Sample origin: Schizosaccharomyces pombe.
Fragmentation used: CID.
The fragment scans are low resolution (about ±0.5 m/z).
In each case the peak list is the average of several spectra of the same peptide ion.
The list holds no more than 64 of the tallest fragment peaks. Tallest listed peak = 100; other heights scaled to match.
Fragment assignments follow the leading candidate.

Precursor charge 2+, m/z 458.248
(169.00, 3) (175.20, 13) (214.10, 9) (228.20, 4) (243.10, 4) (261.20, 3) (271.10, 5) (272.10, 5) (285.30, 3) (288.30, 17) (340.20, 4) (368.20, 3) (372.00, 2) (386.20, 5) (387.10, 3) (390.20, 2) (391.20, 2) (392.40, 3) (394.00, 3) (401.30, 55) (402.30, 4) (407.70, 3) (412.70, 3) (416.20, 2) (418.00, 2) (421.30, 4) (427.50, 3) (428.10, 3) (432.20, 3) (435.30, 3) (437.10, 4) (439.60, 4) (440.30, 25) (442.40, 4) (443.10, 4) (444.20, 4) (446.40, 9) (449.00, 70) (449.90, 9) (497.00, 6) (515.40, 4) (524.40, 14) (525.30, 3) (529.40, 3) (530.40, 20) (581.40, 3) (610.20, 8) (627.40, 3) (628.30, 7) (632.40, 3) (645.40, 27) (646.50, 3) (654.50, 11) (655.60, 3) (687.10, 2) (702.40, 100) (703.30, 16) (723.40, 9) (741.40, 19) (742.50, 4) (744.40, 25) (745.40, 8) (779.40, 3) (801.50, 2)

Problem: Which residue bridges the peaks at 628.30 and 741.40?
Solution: With a residue mass of 113.08, leucine or isoleucine (L/I) matches the gap of 113.10.

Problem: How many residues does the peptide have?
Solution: It contains 9 residues.

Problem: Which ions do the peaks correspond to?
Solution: 175.20 (y1), 214.10 (b3), 288.30 (y2), 368.20 (b5-H2O), 386.20 (b5), 401.30 (y3), 402.30 (y3+i), 449.00 (parent-H2O²⁺), 530.40 (y4), 627.40 (y5-H2O), 628.30 (b7), 645.40 (y5), 646.50 (y5+i), 702.40 (y6), 703.30 (y6+i), 723.40 (b8-H2O), 741.40 (b8), 742.50 (b8+i), 801.50 (y7)

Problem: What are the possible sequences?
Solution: GGVGDELIR
Chance of being right: 99%

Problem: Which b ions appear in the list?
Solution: b3, b5, b7 and b8.

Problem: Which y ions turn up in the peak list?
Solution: y1, y2, y3, y4, y5, y6 and y7.

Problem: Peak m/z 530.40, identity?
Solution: Assignment for m/z 530.40: y4, i.e. the last 4 residues (ELIR), charge 1+.